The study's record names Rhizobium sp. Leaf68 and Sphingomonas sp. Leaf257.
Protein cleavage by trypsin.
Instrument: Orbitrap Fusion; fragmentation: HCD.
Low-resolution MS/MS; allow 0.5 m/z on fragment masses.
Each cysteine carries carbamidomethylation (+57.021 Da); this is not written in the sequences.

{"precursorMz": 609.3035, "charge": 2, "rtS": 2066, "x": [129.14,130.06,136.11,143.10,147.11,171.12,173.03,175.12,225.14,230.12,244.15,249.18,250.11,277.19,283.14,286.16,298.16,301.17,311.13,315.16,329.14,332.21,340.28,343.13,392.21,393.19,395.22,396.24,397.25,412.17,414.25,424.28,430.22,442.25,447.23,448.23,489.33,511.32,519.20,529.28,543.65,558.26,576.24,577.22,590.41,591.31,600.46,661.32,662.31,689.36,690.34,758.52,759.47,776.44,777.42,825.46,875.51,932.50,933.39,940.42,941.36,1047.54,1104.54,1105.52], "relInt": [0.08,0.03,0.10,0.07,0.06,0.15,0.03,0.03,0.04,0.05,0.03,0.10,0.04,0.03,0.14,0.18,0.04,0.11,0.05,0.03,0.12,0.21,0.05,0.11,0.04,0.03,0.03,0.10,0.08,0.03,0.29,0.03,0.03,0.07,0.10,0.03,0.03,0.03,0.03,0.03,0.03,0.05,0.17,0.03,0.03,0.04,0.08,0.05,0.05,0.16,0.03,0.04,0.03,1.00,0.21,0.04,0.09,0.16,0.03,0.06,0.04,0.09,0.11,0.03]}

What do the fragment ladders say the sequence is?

Neutral mass 1216.592 Da (precursor m/z 609.3035, 2+).

y series read C-terminus first; origin at water plus a proton (19.018):
y1 147.11: +128.09 = K/Q
y3 332.21: +185.10 = possibly A + N, or G + K/Q (order not shown)
y4 447.23: +115.02 = D
y5 576.24: +129.01 = E
y6 689.36: +113.12 = L/I
y7 776.44: +87.08 = S
y8 875.51: +99.07 = V
y9 932.50: +56.99 = G
y10 1047.54: +115.04 = D
y11 1104.54: +57.00 = G
Last y ion to whole peptide (MH+): 113.06 = L/I

b series, reading in from the N-terminus, initial value a proton (1.007):
b2 171.12: +170.11 = possibly A + V, or G + L/I (order not shown)
b3 286.16: +115.04 = D
b4 343.13: +56.97 = G
b5 442.25: +99.12 = V
b6 529.28: +87.03 = S

Partial sequence: LGDGVSLED<185.10>(K/Q). L is written for L/I.

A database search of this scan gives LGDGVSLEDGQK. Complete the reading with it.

- GQ: calculated 185.080, observed 185.10
Total: 1216.594 Da calculated, 1216.592 Da from the precursor.

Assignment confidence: very high, 99%
Explained peaks: 129.14 (y1-18), 143.10 (a2), 147.11 (y1), 171.12 (b2), 286.16 (b3), 332.21 (y3), 343.13 (b4), 414.25 (a5), 424.28 (b5-18), 430.22 (y4-17), 442.25 (b5), 447.23 (y4), 448.23 (y4 M+1), 511.32 (b6-18), 529.28 (b6), 558.26 (y5-18), 576.24 (y5), 577.22 (y5 M+1), 600.46 (parent-18^2), 689.36 (y6), 690.34 (y6 M+1), 776.44 (y7), 777.42 (y7 M+1), 875.51 (y8), 932.50 (y9), 933.39 (y9 M+1), 1047.54 (y10), 1104.54 (y11), 1105.52 (y11 M+1)